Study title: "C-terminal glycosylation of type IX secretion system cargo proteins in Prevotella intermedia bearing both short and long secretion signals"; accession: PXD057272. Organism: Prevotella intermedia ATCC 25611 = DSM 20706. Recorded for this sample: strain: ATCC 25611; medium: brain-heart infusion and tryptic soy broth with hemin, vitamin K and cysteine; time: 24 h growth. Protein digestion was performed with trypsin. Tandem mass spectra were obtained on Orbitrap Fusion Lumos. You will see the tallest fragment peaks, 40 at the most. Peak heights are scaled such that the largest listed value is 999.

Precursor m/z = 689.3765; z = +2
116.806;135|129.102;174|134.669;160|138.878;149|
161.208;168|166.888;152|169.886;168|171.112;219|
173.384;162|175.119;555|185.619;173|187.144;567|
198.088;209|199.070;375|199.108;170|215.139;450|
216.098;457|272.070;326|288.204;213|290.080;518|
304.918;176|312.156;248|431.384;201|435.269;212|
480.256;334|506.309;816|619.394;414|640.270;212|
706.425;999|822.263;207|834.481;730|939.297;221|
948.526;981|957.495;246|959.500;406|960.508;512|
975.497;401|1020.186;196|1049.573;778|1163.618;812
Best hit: LTNTNQSIAFLR
Probability correct: 99%
Close rivals: nothing close
Molecular formula: C60H100N18O19 | Calculated monoisotopic mass: 1376.7412 Da | Mass error: -2.0 ppm | Explained intensity: 58% | Bonds covered: 10 of 11 | Neutral mass: 1376.738 Da | Stretches of unproven order: L1-T2
Fragment ions:
116.806;135 [none]|129.102;174 [none]|134.669;160 [none]|138.878;149 [none]|
161.208;168 [none]|166.888;152 [none]|169.886;168 [none]|171.112;219 [none]|
173.384;162 [none]|175.119;555 [y1]|185.619;173 [none]|187.144;567 [a2]|
198.088;209 [TN-18 internal]|199.070;375 [none]|199.108;170 [none]|215.139;450 [b2]|
216.098;457 [TN internal]|272.070;326 [none]|288.204;213 [y2]|290.080;518 [none]|
304.918;176 [none]|312.156;248 [b3-17]|431.384;201 [none]|435.269;212 [y3]|
480.256;334 [none]|506.309;816 [y4]|619.394;414 [y5]|640.270;212 [none]|
706.425;999 [y6]|822.263;207 [none]|834.481;730 [y7]|939.297;221 [none]|
948.526;981 [y8]|957.495;246 [none]|959.500;406 [none]|960.508;512 [none]|
975.497;401 [none]|1020.186;196 [none]|1049.573;778 [y9]|1163.618;812 [y10]